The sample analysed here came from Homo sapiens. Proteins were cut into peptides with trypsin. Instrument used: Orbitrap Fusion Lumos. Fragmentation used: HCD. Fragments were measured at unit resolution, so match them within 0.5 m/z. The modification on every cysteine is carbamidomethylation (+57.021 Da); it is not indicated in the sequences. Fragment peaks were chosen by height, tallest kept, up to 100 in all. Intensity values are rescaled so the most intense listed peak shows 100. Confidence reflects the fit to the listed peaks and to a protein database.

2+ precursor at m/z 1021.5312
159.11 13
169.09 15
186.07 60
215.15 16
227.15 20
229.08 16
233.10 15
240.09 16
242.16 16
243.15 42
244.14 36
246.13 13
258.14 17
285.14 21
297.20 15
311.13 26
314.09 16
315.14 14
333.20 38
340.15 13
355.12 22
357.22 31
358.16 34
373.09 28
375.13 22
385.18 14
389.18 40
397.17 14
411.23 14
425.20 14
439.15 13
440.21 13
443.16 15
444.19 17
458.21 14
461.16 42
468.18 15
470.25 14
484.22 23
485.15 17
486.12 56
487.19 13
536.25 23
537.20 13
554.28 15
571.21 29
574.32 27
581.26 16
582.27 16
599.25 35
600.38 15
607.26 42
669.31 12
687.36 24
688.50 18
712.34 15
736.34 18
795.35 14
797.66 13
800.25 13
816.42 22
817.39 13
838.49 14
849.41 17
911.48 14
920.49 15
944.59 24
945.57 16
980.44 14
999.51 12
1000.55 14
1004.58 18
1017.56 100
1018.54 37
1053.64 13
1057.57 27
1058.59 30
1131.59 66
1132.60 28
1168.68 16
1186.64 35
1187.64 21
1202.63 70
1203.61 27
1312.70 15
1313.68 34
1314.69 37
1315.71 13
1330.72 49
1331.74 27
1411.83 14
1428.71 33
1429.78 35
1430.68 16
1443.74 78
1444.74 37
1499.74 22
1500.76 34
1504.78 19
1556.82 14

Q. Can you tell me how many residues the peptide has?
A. Peptide length = 19 residues.

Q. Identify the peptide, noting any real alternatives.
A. LEDQIIQANPALEAFGNAK (firm)

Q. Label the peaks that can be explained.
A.
y(4)	389.18
y(5) +F	536.25
y(6) +A	607.26
y(7) +E	736.34
y(8) +L	849.41
y(9) +A	920.49
y(9)^2	461.16
y(10) +P	1017.56
y(11) +N	1131.59
y(12) +A	1202.63
y(13) +Q	1330.72
y(14) +I	1443.74
y(15) +I	1556.82
b(2) +LE	243.15
b(3) +D	358.16
b(4) +Q	486.12
b(5) +I	599.25
b(6) +I	712.34
b(8) +QA	911.48
y(3)-18	314.09
y(10)-18	999.51
y(10)-17	1000.55
y(13)-18	1312.70
y(13)-17	1313.68
b(3)-18	340.15
b(4)-18	468.18
b(5)-18	581.26
a(2)	215.15
a(4)	458.21
a(5)	571.21
b(4) M+1	487.19
b(5) M+1	600.38
y(10) M+1	1018.54
y(11) M+1	1132.60
y(12) M+1	1203.61
y(13) M+1	1331.74
y(14) M+1	1444.74

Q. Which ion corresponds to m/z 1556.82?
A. The m/z 1556.82 peak is y(15), meaning the last 15 residues (IIQANPALEAFGNAK), charge 1+.